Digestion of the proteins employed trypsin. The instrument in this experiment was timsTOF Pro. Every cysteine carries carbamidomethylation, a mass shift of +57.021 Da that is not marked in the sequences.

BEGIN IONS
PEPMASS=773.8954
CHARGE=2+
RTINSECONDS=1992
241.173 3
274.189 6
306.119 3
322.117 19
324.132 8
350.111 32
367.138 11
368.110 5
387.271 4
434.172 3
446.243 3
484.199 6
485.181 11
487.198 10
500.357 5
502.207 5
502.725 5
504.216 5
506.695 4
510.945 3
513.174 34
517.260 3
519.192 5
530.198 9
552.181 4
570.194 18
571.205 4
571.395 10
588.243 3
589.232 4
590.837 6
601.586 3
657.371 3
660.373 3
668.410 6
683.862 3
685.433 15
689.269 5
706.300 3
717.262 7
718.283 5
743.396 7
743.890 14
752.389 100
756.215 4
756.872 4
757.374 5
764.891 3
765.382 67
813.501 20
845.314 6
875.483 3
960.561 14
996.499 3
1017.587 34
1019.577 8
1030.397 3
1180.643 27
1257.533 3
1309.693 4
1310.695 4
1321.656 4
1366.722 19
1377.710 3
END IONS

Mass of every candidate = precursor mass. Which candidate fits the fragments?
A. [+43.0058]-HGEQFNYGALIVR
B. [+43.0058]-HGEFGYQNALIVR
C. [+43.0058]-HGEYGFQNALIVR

C
Matched b and y ions per candidate: 10 for A, 12 for B and 15 for C.

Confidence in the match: strong, 90%
Peak assignments: 274.189 = y2; 387.271 = y3; 500.357 = y4; 571.395 = y5; 685.433 = y6; 813.501 = y7; 960.561 = y8; 1017.587 = y9; 1180.643 = y10; 590.837 = y10²⁺; 1309.693 = y11; 1366.722 = y12; 683.862 = y12²⁺; 367.138 = b3; 530.198 = b4; 668.410 = y6-NH3; 845.314 = b7-NH3; 1030.397 = b9-NH3; 502.207 = a4; 764.891 = parent-H2O²⁺; 765.382 = parent-NH3²⁺; 1310.695 = y11 M+1